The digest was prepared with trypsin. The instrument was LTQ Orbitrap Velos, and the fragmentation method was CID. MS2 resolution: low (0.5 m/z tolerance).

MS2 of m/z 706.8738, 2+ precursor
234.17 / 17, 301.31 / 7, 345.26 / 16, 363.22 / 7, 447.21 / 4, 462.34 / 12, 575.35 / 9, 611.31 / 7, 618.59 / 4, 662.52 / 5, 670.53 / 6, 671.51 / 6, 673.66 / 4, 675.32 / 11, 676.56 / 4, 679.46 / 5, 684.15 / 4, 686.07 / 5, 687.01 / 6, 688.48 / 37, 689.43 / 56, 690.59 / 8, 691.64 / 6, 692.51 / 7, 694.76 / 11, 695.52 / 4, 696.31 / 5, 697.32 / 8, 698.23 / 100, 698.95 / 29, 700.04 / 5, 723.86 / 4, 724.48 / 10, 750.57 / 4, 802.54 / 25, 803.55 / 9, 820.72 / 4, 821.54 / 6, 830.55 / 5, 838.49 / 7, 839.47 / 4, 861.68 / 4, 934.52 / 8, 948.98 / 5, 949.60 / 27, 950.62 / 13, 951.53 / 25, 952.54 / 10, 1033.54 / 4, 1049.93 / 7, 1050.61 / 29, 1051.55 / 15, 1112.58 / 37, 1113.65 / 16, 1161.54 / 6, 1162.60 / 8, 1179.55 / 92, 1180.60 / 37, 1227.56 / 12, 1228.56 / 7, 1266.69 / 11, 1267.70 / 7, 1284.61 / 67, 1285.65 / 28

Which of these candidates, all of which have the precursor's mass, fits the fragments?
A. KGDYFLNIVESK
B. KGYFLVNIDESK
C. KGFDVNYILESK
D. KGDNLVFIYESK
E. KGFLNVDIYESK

Result: A, KGDYFLNIVESK. b and y ions matched in the spectrum: 19 for A, 7 for B, 7 for C, 9 for D and 7 for E.

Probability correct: 0.99
What each peak is: y2 at 234.17 | b3 at 301.31 | y3-H2O or y6(2+) at 345.26 | y3 at 363.22 | b4-NH3 at 447.21 | y4 at 462.34 | y5 at 575.35 | b5 at 611.31 | y6-H2O at 671.51 | y6 at 689.43 | y6 isotope at 690.59 | prec-H2O(2+) at 698.23 | b6 at 724.48 | y7 at 802.54 | y7 isotope at 803.55 | b7-NH3 at 821.54 | b7 at 838.49 | b7 isotope at 839.47 | b8-NH3 at 934.52 | y8 at 949.60 | y8 isotope at 950.62 | b8 at 951.53 | b8 isotope at 952.54 | b9-NH3 at 1033.54 | b9 at 1050.61 | b9 isotope at 1051.55 | y9 at 1112.58 | y9 isotope at 1113.65 | b10-H2O at 1161.54 | b10-NH3 at 1162.60 | b10 at 1179.55 | b10 isotope at 1180.60 | y10 at 1227.56 | y10 isotope at 1228.56 | b11 at 1266.69 | y11 at 1284.61 | y11 isotope at 1285.65